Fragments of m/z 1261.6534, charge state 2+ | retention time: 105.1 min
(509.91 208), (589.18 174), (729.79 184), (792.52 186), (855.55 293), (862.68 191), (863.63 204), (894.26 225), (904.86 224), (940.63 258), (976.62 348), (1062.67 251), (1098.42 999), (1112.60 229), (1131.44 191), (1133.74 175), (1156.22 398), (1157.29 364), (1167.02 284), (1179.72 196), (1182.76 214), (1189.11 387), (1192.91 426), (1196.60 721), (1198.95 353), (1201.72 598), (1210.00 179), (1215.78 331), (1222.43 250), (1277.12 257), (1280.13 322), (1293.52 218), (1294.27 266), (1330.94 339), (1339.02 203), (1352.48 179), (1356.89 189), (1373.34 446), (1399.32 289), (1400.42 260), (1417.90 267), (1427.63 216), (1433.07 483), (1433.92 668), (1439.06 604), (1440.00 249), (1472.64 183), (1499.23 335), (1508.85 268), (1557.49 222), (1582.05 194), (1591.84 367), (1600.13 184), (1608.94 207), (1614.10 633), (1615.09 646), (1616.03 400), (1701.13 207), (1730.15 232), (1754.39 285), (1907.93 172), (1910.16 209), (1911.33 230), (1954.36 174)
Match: LVDAPNLADGEAIMRVQDAGLKPE [90%]
Chemical formula: C108H180N30O37S; Precursor mass error: +3.0 ppm; Share of listed intensity explained: 18%; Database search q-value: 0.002; Species: Haloferax volcanii
Annotation:
y7: 729.79
y12: 1356.89
y15: 1614.10
y21^2: 1098.42
b12: 1167.02
b13: 1280.13
y12-H2O: 1339.02
y15 iso1: 1615.09

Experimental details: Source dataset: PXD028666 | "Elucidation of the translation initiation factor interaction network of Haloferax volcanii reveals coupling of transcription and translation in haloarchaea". Taxon: Haloferax volcanii. Recorded for this sample: material: cytoplasmic extract, nickel affinity eluate; extract: His6-tag co-affinity isolation, tryptic digest. Cleavage enzyme: trypsin. Spectra from LTQ Orbitrap Velos, fragmentation method CID. The fragment scans are low resolution (about ±0.5 m/z).